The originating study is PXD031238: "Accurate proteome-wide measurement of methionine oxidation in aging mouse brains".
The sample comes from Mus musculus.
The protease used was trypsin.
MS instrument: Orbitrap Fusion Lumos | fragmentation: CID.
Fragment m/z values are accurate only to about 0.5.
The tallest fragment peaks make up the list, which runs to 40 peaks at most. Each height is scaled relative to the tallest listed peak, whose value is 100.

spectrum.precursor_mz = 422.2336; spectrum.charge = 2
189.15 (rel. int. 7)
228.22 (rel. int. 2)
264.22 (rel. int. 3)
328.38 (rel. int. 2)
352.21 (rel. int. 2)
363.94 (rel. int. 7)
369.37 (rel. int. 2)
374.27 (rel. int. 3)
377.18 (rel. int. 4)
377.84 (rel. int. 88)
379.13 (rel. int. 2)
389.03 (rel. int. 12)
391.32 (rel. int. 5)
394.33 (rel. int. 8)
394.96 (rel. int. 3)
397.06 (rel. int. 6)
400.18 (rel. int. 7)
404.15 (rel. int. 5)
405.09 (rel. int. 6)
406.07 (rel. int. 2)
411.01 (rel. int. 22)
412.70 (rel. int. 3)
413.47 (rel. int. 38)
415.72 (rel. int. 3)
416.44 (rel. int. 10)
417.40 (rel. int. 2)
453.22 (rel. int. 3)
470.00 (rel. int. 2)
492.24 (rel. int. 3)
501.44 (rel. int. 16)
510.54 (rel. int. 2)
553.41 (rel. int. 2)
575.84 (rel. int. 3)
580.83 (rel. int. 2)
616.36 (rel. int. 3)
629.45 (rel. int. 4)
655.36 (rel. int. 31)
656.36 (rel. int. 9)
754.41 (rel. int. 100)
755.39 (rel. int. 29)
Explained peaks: 189.15 y2; 228.22 b2; 352.21 y3; 374.27 b3-NH3; 377.84 b6²⁺; 391.32 b3; 413.47 precursor-H2O²⁺; 453.22 y4; 492.24 b4; 616.36 y5; 655.36 b5; 656.36 b5 iso1; 754.41 b6; 755.39 b6 iso1
Candidate: KVYTYVA - confident
Mods: none
Calculated monoisotopic mass: 842.4538 Da
Precursor error: -1.4 ppm
Explained intensity: 70%
Neutral mass: 842.453 Da
Stretches of unproven order: K1-V2